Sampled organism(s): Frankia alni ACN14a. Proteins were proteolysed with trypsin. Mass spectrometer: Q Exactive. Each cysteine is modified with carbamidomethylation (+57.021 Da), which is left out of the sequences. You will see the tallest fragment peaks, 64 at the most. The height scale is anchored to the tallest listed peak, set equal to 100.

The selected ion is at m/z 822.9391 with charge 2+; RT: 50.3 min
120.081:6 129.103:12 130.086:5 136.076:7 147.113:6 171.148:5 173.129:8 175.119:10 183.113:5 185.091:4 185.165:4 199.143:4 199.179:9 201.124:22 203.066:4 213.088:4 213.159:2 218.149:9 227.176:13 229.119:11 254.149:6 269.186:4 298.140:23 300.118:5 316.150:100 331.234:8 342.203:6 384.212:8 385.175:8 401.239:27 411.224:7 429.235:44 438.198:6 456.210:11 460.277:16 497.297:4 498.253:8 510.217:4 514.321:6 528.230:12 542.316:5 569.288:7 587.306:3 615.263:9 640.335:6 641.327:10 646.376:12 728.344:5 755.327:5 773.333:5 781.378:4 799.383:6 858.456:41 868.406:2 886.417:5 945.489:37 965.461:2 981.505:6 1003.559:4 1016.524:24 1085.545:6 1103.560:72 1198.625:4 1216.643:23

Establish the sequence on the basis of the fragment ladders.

From precursor m/z 822.9391 and charge 2+, the neutral mass comes to 1643.864 Da.

y series read C-terminus first; origin at water plus a proton (19.018):
y1 147.113: +128.095 = K
y2 218.149: +71.036 = A
y3 331.234: +113.085 = L/I
y4 460.277: +129.043 = E
y 646.376: +186.099 = possibly W, or S + V
y 858.456: +212.080 = possibly D + P
y 945.489: +87.033 = S
y 1016.524: +71.035 = A
y 1103.560: +87.036 = S
y 1216.643: +113.083 = L/I
End of the y ladder to MH+: 428.23 = residues not identified by this step

Reading from the N-terminal end, the b series starts at a proton (1.007):
b2 201.124: +200.117 = possibly L/I + S, or T + V
b3 316.150: +115.026 = D
b4 429.235: +113.085 = L/I
b5 542.316: +113.081 = L/I

From these steps alone: {200.117}DLLSAS{212.080}{186.099}ELAK. Any L could be I.

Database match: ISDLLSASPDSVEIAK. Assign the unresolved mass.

200.117 Da is IS, whose residues add up to 200.116.
212.080 Da is PD, whose residues add up to 212.080.
186.099 Da is SV, whose residues add up to 186.100.
Its calculated mass is 1643.862 Da, and the precursor gives 1643.864.

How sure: 99%
Peak annotations: 147.113 [y1], 218.149 [y2], 331.234 [y3], 460.277 [y4], 646.376 [y6], 858.456 [y8], 945.489 [y9], 1016.524 [y10], 1103.560 [y11], 1216.643 [y12], 201.124 [b2], 316.150 [b3], 429.235 [b4], 542.316 [b5], 129.103 [y1-H2O], 130.086 [y1-NH3], 1085.545 [y11-H2O], 1198.625 [y12-H2O], 183.113 [b2-H2O], 298.140 [b3-H2O], 411.224 [b4-H2O], 173.129 [a2], 401.239 [a4], 514.321 [a5], 185.091 [int SP], 199.179 [int LL-CO], 203.066 [int SD], 213.088 [int PD], 227.176 [int LL], 229.119 [int DL], 300.118 [int SPD], 342.203 [int DLL], 528.230 [int PDSVE]